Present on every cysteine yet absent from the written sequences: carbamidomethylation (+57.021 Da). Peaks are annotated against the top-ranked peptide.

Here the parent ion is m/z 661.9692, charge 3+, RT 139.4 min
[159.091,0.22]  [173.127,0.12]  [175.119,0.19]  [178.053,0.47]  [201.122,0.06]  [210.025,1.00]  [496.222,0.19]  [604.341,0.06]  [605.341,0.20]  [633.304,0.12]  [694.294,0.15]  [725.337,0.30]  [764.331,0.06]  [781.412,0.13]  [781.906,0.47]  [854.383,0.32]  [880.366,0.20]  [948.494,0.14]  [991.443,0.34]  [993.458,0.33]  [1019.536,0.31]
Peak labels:
- 175.119: y1
- 725.337: y5
- 854.383: y6
- 991.443: y7
- 496.222: y7++
- 694.294: b5
- 880.366: b6
- 993.458: b7
- 159.091: immonium W
Candidate: MRDYQWLHEYCLNR 0.80; else MRDYQWLHEYCINR 0.10
Measured neutral mass: 1982.886 Da

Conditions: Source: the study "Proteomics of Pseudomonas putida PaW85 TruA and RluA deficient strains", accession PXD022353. Species: Pseudomonas putida KT2440. Sample conditions: strain: PaW85 (KT2440 isogenic); material: whole cells; genotype: truA deletion; medium: M9 glucose + casamino acids; time: mid-log phase. The digesting enzyme was trypsin. Analysis was carried out on LTQ Orbitrap XL.